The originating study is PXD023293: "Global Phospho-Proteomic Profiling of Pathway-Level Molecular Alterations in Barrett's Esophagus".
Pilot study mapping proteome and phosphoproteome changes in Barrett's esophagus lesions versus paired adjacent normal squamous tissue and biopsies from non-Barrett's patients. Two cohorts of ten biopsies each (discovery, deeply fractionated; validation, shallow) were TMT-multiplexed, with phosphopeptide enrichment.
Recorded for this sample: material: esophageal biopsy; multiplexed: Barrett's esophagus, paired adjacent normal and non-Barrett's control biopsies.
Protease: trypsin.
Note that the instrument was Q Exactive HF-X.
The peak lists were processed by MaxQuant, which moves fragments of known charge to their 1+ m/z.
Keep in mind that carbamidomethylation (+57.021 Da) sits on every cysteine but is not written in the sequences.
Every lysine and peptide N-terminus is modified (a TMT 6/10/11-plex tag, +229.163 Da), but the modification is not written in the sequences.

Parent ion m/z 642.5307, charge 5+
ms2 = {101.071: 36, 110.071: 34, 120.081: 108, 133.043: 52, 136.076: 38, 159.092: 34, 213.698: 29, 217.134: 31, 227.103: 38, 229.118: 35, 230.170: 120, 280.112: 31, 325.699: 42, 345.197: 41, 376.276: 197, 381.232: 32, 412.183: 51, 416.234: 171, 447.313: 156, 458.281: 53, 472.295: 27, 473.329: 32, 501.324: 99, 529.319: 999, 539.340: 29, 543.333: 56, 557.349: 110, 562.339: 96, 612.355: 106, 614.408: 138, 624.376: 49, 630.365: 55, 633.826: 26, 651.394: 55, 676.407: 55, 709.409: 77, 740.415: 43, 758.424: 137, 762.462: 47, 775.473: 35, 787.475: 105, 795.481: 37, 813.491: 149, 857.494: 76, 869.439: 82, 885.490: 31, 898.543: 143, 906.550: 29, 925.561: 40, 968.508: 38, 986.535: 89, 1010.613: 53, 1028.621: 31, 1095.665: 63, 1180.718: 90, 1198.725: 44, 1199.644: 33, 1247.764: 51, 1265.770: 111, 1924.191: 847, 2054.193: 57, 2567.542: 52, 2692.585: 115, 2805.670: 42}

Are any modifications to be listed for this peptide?
No, none to report.

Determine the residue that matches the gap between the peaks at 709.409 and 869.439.
The residue matching the gap of 160.030 is cysteine (C) with carbamidomethylation, residue mass 160.031.

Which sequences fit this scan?
IDATQVEVNPFGETPEGQVVCFDAK [almost certain]

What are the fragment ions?
imm(Q) 101.071, imm(F) 120.081, imm(C(cam)) 133.043, int. PE 227.103, int. VE 229.118, whole tag 230.170, y1 376.276, int. PEGQ 412.183, y2 447.313, b2 458.281, a3 501.324, b3 529.319, y3 562.339, b4-H2O 612.355, b4 630.365, y4 709.409, b5-H2O 740.415, b5 758.424, b6 857.494, y5 869.439, y6 968.508, b7 986.535, b9 1199.644

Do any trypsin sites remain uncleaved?
None were missed.

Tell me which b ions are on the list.
b2, b3, b4, b5, b6, b7 and b9.

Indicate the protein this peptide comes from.
Succinate--CoA ligase [GDP-forming] subunit beta, mitochondrial (SUCLG2, Q96I99), residues 235 to 259.

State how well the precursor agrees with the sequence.
The error is +0.2 ppm relative to the theoretical m/z of 642.5306.